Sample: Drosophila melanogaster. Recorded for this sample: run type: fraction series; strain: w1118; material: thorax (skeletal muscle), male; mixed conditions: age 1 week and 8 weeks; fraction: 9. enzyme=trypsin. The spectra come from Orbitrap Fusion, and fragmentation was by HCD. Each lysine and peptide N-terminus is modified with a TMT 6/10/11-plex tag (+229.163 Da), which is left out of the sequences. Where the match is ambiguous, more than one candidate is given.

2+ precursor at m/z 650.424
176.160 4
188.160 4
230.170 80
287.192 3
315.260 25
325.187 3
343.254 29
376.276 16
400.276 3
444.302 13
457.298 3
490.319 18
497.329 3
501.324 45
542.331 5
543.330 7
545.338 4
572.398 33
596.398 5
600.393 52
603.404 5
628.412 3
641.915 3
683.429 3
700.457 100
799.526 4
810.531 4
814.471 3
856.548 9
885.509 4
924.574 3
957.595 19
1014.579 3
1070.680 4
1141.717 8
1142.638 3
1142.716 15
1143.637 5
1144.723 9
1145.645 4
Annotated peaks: 376.276: y(1), 490.319: y(2), 603.404: y(3), 700.457: y(4), 799.526: y(5), 856.548: y(6), 957.595: y(7), 343.254: b(1), 444.302: b(2), 501.324: b(3), 600.393: b(4), 810.531: b(6), 924.574: b(7), 683.429: y(4)-17, 315.260: a(1), 572.398: a(4), 641.915: p-17^2+, 325.187: internal PLN, 230.170: whole tag
Suggested sequence: ITGVPLNK (very strong, 99%)
Formula: C54[13C]8H108N12[15N]2O15 | Calculated monoisotopic mass: 1298.8328 Da | Intensity explained: 82% | Cleavages seen: 7 of 7 | Observed mass: 1298.833 Da | Residues the ladder does not order: none
Probable co-eluting peptide: GPLVMSAIQR (2+, m/z 650.88): 497.329: b(3), 596.398: b(4), 814.471: b(6), 885.509: b(7), 1014.579: y(9)